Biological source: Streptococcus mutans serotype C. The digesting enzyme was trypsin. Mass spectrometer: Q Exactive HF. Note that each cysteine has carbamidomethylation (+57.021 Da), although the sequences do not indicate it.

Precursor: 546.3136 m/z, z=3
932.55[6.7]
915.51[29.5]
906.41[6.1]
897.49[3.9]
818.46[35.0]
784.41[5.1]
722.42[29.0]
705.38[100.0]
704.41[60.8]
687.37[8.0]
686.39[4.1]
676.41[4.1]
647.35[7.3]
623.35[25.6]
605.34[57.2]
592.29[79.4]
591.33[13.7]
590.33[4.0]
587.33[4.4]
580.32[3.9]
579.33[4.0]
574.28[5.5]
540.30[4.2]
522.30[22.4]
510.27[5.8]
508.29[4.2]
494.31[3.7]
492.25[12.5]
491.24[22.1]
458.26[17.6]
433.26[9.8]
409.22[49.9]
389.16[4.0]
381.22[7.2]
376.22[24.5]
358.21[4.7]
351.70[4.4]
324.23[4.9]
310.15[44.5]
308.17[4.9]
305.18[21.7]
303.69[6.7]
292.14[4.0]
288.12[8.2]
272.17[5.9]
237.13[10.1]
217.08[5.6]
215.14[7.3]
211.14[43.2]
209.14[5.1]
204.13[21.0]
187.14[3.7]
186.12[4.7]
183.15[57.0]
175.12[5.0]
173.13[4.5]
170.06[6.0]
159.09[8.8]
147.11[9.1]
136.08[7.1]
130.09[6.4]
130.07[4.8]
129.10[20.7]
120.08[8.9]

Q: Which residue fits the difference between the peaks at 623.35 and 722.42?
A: The gap equals 99.07 and corresponds to valine (V), which has a residue mass of 99.07.

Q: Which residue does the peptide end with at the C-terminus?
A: Lysine, i.e. K.

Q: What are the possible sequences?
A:
#1 TAHVITVPLITDATGK	0.99

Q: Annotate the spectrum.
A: y1-H2O (129.10), y1-NH3 (130.09), y1 (147.11), internal-PL-CO (183.15), y2-H2O (186.12), internal-IT-CO (187.14), y2 (204.13), internal-HV-CO (209.14), internal-PL (211.14), internal-IT (215.14), internal-TD (217.08), internal-HV (237.13), internal-TDA (288.12), b3-H2O (292.14), y3 (305.18), internal-AHV (308.17), b3 (310.15), internal-PLI (324.23), y4-H2O (358.21), y4 (376.22), a4 (381.22), internal-TDAT (389.16), b4 (409.22), y9++ (458.26), y5 (491.24), a5 (494.31), b5 (522.30), internal-PLITD (540.30), y6-H2O (574.28), y6 (592.29), b6-H2O (605.34), b6 (623.35), y7-H2O (687.37), b7-H2O (704.41), y7 (705.38), b7 (722.42), y8 (818.46), y9 (915.51), b9 (932.55)

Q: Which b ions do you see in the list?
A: b3, b4, b5, b6, b7 and b9.

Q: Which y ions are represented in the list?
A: y1, y2, y3, y4, y5, y6, y7, y8 and y9.

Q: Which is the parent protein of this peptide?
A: Tyrosine--tRNA ligase (tyrS, Q8DS44), residues 213 to 228.